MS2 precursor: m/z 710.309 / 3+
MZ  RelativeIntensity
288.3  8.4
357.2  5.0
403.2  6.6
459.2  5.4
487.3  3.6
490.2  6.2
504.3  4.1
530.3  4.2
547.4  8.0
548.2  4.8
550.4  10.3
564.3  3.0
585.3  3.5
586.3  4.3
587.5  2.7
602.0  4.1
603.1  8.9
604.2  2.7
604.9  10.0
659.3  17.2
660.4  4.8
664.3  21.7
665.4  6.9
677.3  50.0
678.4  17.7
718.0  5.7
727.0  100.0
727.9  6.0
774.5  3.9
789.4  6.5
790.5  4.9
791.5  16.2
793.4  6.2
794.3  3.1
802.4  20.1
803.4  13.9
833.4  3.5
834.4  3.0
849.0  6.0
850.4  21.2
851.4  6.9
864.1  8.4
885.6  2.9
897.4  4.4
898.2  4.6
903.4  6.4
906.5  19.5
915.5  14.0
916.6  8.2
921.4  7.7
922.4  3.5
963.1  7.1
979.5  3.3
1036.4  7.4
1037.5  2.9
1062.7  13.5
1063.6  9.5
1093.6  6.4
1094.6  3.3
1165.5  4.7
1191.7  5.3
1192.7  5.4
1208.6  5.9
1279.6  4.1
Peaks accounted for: y2 = 288.3, y3 = 403.2, y8++ = 490.2, b5-H2O = 530.3, y4 = 550.4, y11++ = 604.9, b6-H2O = 659.3, b6-H2O isotope = 660.4, y5 = 664.3, y5 isotope = 665.4, b6 = 677.3, y13++ = 727.0, b7 = 774.5, y14++ = 791.5, y6 = 793.4, y6 isotope = 794.3, y7-NH3 = 833.4, y15++ = 849.0, y7 = 850.4, y7 isotope = 851.4, b16++ = 864.1, b8-H2O = 903.4, y16++ = 906.5, y17++ = 963.1, y8 = 979.5, y11 = 1208.6, b12 = 1279.6
ID: GFIDDEPFDGGEGENFDLR
Reliability: 99%
Monoisotopic mass: 2127.9021 Da
Intensity explained: 60%
Cleavages seen: 14 of 18
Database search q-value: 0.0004
Source protein: Trigger factor (tig, Q601G9)
Residues: 172-190
Neutral mass: 2127.905 Da
Residues the ladder does not order: G1-F2, D9-G11, L18-R19

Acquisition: The study's record names Mesomycoplasma hyopneumoniae 232 and Mycoplasma feriruminatoris. Sample conditions: strain: 232; material: cells; medium: Hayflick medium without glucose with 0.5% sodium pyruvate; time: 48 h growth. Enzyme: trypsin. Precursors were fragmented using CID; instrument: LTQ Orbitrap Velos. Low-resolution MS/MS; allow 0.5 m/z on fragment masses.